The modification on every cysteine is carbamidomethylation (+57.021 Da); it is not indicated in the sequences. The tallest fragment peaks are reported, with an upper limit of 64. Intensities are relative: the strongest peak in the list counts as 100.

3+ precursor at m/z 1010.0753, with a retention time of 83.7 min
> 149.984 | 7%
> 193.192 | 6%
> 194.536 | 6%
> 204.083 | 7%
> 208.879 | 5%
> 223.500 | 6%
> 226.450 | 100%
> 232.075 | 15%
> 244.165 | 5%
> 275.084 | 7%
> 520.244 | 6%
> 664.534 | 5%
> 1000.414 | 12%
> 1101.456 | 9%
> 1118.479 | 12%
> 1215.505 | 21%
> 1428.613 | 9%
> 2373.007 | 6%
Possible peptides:
#1 ACNCSTVGSLDFQCNVNTGQCNCHPK, 90%
Formula: C118H186N40O44S5; Calculated monoisotopic mass: 3027.2150 Da; Cleavages seen: 7 of 25; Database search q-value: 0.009; Source protein: Laminin subunit alpha-2 (LAMA2, P24043); Protein positions: 1059-1084; Protein's organism: Homo sapiens
Peaks accounted for:
  244.165 y2
  1000.414 y8
  1101.456 y9
  1215.505 y10
  1428.613 y12
  1118.479 y19^2+
  232.075 b2
  204.083 a2

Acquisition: Sample origin: Homo sapiens. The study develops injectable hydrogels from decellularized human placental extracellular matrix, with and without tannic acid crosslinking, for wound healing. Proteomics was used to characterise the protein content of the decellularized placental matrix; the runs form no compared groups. Cleavage enzyme: trypsin. Mass spectrometer: Orbitrap Exploris 480.